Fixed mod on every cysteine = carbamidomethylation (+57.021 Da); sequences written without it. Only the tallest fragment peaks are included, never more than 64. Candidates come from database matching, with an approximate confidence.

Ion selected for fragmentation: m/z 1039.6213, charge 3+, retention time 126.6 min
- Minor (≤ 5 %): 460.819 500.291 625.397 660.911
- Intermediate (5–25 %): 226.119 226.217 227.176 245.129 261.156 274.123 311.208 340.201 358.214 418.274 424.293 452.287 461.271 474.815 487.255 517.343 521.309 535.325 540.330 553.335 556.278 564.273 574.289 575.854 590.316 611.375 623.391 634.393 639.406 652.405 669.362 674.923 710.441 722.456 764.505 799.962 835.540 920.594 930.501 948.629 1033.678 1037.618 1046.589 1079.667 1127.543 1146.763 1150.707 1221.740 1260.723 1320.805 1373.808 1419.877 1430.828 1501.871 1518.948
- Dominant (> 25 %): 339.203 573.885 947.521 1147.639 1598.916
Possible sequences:
1. VVPNKLLGVLLMAAVPAGLITVPFIESINK [99%]
Modified residues: none
Chemical formula: C147H250N34O37S
Precursor mass error: -0.8 ppm
Matched intensity: 70%
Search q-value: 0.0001
Protein match: Cytochrome b6-f complex subunit 4 (petD, P23230)
Protein positions: 90-119
Protein's organism: Chlamydomonas reinhardtii
Measured neutral mass: 3115.842 Da
Order not fixed by the main ion series: V1-L7, G8-V9, P23-I25, S27-I28, N29-K30
Assignments: 947.521 y8+ | 1598.916 y15+ | 1147.639 y10+ | 339.203 int AAVP | 573.885 b11++ | 226.119 int PAG | 1260.723 y11+ | 1046.589 y9+ | 634.393 b6-NH3+ | 452.287 b9-NH3++ | 517.343 b10++ | 1033.678 b10+ | 920.594 b9+ | 1430.828 y13+ | 674.923 b13++ | 1146.763 b11+ | 553.335 int PAGLIT | 245.129 int PF | 358.214 int LLM | 340.201 int PNK | 639.406 b12++ | 799.962 y15++ | 1518.948 b15+ | 590.316 y5+ | 487.255 int PFIE | 461.271 y4+ | 521.309 b5-NH3+ | 1419.877 b14+ | 574.289 int PFIES | 261.156 y2+ | 710.441 b14++ | 274.123 int MAA | 764.505 b7+ | 930.501 y8-NH3+ | 227.176 int LL | 1373.808 y12+ | 623.391 int PNKLLG | 1501.871 y14+

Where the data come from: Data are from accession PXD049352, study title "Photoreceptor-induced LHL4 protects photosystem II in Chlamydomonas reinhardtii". The material is from Chlamydomonas reinhardtii. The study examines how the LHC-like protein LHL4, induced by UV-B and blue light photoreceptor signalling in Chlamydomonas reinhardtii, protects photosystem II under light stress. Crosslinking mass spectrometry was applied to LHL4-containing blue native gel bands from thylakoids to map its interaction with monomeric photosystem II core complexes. Peptides were generated by digestion with trypsin. Acquired on Orbitrap Exploris 480.